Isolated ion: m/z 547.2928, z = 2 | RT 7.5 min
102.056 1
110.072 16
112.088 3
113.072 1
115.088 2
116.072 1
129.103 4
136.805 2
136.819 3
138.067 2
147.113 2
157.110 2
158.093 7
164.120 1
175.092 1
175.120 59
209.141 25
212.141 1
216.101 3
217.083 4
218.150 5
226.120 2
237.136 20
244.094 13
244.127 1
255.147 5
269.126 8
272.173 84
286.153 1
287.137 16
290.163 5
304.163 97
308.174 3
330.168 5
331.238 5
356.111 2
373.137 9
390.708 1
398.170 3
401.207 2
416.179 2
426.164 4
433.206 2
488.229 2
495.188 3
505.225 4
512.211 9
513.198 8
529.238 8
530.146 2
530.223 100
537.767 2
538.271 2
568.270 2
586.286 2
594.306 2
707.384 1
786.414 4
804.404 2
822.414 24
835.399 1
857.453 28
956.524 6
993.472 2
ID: HVAGTQLDPR - confident
Molecular formula: C46H76N16O15; Calculated monoisotopic mass: 1092.5676 Da; Precursor error: +3.1 ppm; Backbone bonds with an ion: 7 of 9; Protein's organism: Acididesulfobacillus acetoxydans
Labelled peaks:
102.056 1 ?
110.072 16 imm. H
112.088 3 imm. R-NH3
113.072 1 ?
115.088 2 ?
116.072 1 ?
129.103 4 ?
136.805 2 ?
136.819 3 ?
138.067 2 ?
147.113 2 ?
157.110 2 y1-H2O
158.093 7 y1-NH3
164.120 1 ?
175.092 1 ?
175.120 59 y1
209.141 25 a2
212.141 1 ?
216.101 3 ?
217.083 4 ?
218.150 5 ?
226.120 2 ?
237.136 20 b2
244.094 13 ?
244.127 1 ?
255.147 5 y2-NH3
269.126 8 int GTQ-H2O
272.173 84 y2
286.153 1 ?
287.137 16 int GTQ
290.163 5 b3-H2O
304.163 97 ?
308.174 3 b3
330.168 5 ?
331.238 5 ?
356.111 2 ?
373.137 9 ?
390.708 1 ?
398.170 3 ?
401.207 2 ?
416.179 2 ?
426.164 4 ?
433.206 2 ?
488.229 2 ?
495.188 3 ?
505.225 4 ?
512.211 9 ?
513.198 8 ?
529.238 8 ?
530.146 2 ?
530.223 100 ?
537.767 2 ?
538.271 2 ?
568.270 2 ?
586.286 2 ?
594.306 2 b6
707.384 1 b7
786.414 4 y7
804.404 2 b8-H2O
822.414 24 b8
835.399 1 ?
857.453 28 y8
956.524 6 y9
993.472 2 ?

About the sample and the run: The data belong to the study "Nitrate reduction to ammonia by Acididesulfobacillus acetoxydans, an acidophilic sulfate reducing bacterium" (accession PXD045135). Species sampled: Acididesulfobacillus acetoxydans. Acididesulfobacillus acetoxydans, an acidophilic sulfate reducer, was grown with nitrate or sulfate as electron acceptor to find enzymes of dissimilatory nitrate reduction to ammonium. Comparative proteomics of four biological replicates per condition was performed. The sample: strain: DSM 29876; material: cells; medium: anoxic basal medium with glycerol and yeast extract; time: mid-exponential phase; treatment: nitrate as electron acceptor (20 mM nitrate). Digestion was done with trypsin. Instrument: Orbitrap Exploris 480; fragmentation: HCD.